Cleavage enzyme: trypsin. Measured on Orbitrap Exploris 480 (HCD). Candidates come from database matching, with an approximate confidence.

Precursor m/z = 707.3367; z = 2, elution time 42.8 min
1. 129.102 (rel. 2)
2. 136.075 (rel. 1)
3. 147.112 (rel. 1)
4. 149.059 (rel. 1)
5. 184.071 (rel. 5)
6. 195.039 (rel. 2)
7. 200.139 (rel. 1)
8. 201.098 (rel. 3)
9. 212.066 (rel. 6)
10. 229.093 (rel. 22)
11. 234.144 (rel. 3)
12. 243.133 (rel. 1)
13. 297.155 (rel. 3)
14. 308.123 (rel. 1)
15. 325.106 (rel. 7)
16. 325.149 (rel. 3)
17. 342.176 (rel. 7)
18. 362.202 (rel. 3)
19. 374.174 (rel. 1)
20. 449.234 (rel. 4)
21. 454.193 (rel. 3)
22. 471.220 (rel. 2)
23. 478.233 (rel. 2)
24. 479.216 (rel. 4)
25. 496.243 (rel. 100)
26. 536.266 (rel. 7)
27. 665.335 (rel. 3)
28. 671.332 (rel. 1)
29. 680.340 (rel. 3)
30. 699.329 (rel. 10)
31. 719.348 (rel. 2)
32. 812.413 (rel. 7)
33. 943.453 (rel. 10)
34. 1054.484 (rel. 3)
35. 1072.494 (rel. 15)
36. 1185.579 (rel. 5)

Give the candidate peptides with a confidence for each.
NNIEMLYSSGASK (0.99)

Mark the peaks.
mz,ion
147.112,y1 +K
234.144,y2 +S
362.202,y4 +GA
449.234,y5 +S
536.266,y6 +S
699.329,y7 +Y
812.413,y8 +L
943.453,y9 +M
1072.494,y10 +E
1185.579,y11 +I
229.093,b2 +NN
342.176,b3 +I
471.220,b4 +E
129.102,y1-H2O
1054.484,y10-H2O
212.066,b2-NH3
325.149,b3-NH3
454.193,b4-NH3
201.098,a2
243.133,internal IE
374.174,internal IEM
136.075,Imm-Y

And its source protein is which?
Myrosinase-associated protein (HID58_020627, A0ABQ8CU55, Brassica napus), residues 206 to 218; the same sequence is also encoded elsewhere (other genes: 4).

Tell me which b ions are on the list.
b2, b3 and b4.

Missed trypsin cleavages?
None were missed.

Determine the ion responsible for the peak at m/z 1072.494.
At m/z 1072.494: y10, corresponding to the last 10 residues (EMLYSSGASK), charge 1+.